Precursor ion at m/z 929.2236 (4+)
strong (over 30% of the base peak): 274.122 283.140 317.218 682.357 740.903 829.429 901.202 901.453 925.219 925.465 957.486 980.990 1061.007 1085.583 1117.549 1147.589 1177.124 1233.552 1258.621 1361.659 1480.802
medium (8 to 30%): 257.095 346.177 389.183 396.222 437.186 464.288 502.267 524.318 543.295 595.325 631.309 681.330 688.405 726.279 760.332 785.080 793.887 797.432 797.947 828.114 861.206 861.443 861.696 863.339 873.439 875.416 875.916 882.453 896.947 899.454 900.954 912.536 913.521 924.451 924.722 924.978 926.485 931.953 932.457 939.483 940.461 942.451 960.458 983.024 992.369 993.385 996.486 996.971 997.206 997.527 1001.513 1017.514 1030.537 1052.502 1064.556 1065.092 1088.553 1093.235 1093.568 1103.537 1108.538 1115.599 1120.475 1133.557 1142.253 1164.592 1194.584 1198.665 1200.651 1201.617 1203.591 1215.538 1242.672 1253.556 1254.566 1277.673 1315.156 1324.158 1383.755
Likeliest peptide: LC(+57.02)YSSDHEKLKPQYLEELPGQLKQFSMFLGK 0.99
Theoretical neutral mass: 3712.8633 Da
Precursor error: +0.5 ppm
Intensity explained: 69%
Bonds covered: 25 of 30
From protein: Glutathione S-transferase Mu 3 (GSTM3, P21266)
Neutral mass: 3712.865 Da
Peak labels:
| m/z | ion |
|---|---|
| 317.218 | y3 |
| 464.288 | y4 |
| 595.325 | y5 |
| 682.357 | y6 |
| 829.429 | y7 |
| 957.486 | y8 |
| 1085.583 | y9 |
| 543.295 | y9++ |
| 1198.665 | y10 |
| 1383.755 | y12 |
| 1480.802 | y13 |
| 740.903 | y13++ |
| 926.485 | y16++ |
| 983.024 | y17++ |
| 1064.556 | y18++ |
| 1177.124 | y20++ |
| 785.080 | y20+++ |
| 1093.235 | y28+++ |
| 1147.589 | y29+++ |
| 900.954 | y30++++ |
| 274.122 | b2 |
| 437.186 | b3 |
| 726.279 | b6 |
| 863.339 | b7 |
| 992.369 | b8 |
| 1120.475 | b9 |
| 1233.552 | b10 |
| 1361.659 | b11 |
| 681.330 | b11++ |
| 793.887 | b13++ |
| 875.416 | b14++ |
| 931.953 | b15++ |
| 996.486 | b16++ |
| 1061.007 | b17++ |
| 1117.549 | b18++ |
| 1194.584 | b20++ |
| 1258.621 | b21++ |
| 1315.156 | b22++ |
| 939.483 | y8-H2O |
| 940.461 | y8-NH3 |
| 1215.538 | b10-H2O |
| 1052.502 | b17-NH3++ |
| 1108.538 | b18-H2O++ |
| 924.722 | p-H2O++++ |
| 924.978 | p-NH3++++ |
| 283.140 | internal PGQ |
| 389.183 | internal PQY |
| 396.222 | internal LPGQ |
| 502.267 | internal PQYL |
| 524.318 | internal PGQLK |
| 631.309 | internal PQYLE |
| 875.916 | b14++ isotope |
| 901.202 | y30++++ isotope |
| 901.453 | y30++++ 2nd isotope |
| 932.457 | b15++ isotope |
| 1093.568 | y28+++ isotope |

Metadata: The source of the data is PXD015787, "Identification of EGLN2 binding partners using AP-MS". organism=Homo sapiens. Recorded for this sample: material: cell lysate GST pull-down; extract: GST affinity purification, tryptic peptides. Digest: trypsin. Acquired on Q Exactive with HCD.